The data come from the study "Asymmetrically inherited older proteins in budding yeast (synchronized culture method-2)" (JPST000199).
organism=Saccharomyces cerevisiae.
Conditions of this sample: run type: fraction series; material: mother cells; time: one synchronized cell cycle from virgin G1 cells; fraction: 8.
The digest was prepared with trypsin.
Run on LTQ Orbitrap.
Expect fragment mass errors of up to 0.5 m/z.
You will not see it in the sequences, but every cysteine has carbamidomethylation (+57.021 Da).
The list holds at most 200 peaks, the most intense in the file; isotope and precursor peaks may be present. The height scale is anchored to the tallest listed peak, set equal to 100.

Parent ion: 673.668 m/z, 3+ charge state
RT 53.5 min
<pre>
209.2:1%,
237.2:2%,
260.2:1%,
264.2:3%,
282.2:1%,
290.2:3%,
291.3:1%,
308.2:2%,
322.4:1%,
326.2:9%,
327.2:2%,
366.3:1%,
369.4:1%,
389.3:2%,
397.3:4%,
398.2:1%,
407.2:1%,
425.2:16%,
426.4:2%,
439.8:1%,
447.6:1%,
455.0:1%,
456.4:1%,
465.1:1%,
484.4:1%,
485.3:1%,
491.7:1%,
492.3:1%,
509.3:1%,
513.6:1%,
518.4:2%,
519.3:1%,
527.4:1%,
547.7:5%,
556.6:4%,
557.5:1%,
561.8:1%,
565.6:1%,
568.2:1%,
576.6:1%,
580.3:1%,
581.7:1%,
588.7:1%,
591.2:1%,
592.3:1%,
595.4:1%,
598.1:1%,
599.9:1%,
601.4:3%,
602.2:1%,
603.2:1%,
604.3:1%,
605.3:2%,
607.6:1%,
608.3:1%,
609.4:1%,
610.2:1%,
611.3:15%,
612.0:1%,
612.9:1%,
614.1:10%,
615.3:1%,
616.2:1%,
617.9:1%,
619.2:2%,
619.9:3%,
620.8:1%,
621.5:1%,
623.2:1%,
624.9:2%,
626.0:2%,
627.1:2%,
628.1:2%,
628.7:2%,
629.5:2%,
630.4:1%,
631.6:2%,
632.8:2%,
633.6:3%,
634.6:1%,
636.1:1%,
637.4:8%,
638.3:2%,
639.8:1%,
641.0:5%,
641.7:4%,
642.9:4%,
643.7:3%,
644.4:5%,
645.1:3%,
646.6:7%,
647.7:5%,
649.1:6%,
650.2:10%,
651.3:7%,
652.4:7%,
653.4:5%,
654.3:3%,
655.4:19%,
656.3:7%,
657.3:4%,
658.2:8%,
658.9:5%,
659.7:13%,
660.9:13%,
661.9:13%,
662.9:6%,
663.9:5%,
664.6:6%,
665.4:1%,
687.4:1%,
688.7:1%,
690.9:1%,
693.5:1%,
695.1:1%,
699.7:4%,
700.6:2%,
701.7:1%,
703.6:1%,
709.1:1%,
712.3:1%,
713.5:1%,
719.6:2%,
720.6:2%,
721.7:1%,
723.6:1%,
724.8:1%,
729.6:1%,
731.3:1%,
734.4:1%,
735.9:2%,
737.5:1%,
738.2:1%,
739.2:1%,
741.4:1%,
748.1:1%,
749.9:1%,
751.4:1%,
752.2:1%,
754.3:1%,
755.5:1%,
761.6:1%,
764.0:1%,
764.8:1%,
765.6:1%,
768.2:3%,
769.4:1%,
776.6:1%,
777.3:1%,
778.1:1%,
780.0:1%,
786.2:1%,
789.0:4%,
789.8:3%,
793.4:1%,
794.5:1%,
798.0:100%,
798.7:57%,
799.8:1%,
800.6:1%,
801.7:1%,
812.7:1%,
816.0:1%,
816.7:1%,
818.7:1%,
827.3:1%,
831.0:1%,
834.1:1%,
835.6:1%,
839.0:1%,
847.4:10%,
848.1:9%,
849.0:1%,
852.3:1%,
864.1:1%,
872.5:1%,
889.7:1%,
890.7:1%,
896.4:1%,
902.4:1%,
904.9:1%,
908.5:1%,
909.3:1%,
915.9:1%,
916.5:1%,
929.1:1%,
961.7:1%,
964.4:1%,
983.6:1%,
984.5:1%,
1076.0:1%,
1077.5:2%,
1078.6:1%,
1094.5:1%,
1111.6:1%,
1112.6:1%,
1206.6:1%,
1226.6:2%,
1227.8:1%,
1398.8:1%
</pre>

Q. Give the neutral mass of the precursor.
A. Subtract 1.00728 from the m/z and multiply the result by 3: 2017.982 Da.

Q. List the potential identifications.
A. STHVPVGDDQSQHLELTR (confident, 98%)

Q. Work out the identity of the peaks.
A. y14++ = 798.0; b4 = 425.2; y16+++ = 611.3; y15++ = 847.4; y10++ = 614.1; b3 = 326.2; y9++ = 556.6; y4 = 518.4; b4 M+1 = 426.4; b3-H2O = 308.2; y4 M+1 = 519.3

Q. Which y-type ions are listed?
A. y4, y9, y10, y14, y15 and y16.

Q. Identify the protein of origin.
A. Tryptophan--tRNA ligase, mitochondrial (MSW1, P04803), residues 190 to 207.

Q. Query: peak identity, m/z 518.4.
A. The identity of the m/z 518.4 peak is y4: the last 4 residues (ELTR), charge 1+.

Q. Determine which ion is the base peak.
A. m/z 798.0 is assigned as y14++, that is, the last 14 residues (PVGDDQSQHLELTR), charge 2+.